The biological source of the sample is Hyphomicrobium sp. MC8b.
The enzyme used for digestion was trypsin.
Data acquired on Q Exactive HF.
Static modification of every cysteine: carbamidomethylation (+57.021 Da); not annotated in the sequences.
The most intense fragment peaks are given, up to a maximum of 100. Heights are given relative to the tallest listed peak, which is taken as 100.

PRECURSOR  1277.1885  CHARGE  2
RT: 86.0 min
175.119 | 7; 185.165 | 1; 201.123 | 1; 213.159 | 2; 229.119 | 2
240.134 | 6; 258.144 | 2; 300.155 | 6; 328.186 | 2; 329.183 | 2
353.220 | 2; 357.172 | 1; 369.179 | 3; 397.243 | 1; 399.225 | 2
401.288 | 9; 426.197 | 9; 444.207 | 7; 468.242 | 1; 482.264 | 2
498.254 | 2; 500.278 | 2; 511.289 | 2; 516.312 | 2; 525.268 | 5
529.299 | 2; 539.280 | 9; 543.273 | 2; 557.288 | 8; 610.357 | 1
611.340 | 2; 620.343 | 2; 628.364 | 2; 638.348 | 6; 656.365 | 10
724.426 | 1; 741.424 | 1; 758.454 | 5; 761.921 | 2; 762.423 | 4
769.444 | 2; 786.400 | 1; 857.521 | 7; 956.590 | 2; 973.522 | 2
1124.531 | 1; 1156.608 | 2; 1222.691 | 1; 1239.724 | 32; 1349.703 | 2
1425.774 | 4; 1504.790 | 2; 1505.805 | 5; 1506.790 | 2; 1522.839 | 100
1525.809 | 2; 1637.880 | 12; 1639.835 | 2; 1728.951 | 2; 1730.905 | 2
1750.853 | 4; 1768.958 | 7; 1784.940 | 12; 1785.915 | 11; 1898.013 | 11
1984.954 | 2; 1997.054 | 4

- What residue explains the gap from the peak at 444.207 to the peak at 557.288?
  Gap of 113.081 observed, consistent with residue mass 113.084 for leucine or isoleucine (L/I).

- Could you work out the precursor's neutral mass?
  2552.362 Da [(m/z − 1.00728) × 2].

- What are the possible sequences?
  GSIADLVLFDPGEPWVVNKDLLR (firm)

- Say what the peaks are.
  175.119: y1 | 185.165: int. LV-CO | 201.123: int. SI | 213.159: int. LV | 229.119: int. DL | 240.134: b3-H2O | 258.144: b3 | 300.155: int. IAD | 328.186: int. DLV | 329.183: b4 | 399.225: int. ADLV | 401.288: y3 | 426.197: b5-H2O | 444.207: b5 | 516.312: y4 | 529.299: a6 | 539.280: b6-H2O | 557.288: b6 | 628.364: a7 | 638.348: b7-H2O | 656.365: b7 | 741.424: y6-NH3 | 758.454: y6 | 761.921: y13^2 | 762.423: y13^2+i | 769.444: b8 | 857.521: y7 | 956.590: y8 | 1222.691: y10-NH3 | 1239.724: y10 | 1425.774: y12 | 1505.805: y13-NH3 | 1522.839: y13 | 1637.880: y14 | 1784.940: y15 | 1898.013: y16 | 1997.054: y17

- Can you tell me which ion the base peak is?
  For m/z 1522.839, the assignment is y13: the last 13 residues (PGEPWVVNKDLLR), charge 1+.

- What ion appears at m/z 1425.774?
  m/z 1425.774 is identified as y12, representing the last 12 residues (GEPWVVNKDLLR), charge 1+.